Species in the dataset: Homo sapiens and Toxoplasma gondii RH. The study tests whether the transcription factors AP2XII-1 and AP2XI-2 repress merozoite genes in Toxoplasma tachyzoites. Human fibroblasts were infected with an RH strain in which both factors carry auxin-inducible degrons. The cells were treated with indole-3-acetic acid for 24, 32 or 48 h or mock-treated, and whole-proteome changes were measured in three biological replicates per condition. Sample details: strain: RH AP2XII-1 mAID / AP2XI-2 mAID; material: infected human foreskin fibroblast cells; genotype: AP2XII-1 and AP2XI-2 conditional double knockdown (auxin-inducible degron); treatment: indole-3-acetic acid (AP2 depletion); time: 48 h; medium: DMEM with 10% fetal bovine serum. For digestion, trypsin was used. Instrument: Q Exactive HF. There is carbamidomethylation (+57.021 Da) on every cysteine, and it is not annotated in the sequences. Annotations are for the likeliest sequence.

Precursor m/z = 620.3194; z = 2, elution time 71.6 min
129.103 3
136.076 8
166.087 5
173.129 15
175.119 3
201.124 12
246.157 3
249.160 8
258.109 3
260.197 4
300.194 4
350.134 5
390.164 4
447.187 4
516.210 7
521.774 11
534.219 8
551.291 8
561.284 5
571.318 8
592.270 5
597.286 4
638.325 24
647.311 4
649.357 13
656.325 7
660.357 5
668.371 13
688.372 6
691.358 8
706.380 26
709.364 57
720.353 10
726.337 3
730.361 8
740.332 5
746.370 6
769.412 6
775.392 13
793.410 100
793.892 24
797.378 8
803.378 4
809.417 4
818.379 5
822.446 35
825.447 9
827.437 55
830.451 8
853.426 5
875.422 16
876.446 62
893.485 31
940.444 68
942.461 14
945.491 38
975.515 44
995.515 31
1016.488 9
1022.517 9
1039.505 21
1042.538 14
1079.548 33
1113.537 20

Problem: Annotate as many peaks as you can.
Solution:
- y2 +LK, 260.197
- y5 +PYE, 649.357
- y6 +G, 706.380
- y7 +S, 793.410
- y8 +M(ox), 940.444
- y9 +V, 1039.505
- b2 +SL, 201.124
- b3 +V, 300.194
- y1-H2O, 129.103
- y6-H2O, 688.372
- y7-H2O, 775.392
- y8-CH4SO, 876.446
- y9-CH4SO, 975.515
- a2, 173.129
- internal PYE, 390.164
- internal GPYE, 447.187
- imm Y, 136.076

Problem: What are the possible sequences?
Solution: SLVM(ox)SGPYELK
Confidence: firm, 99%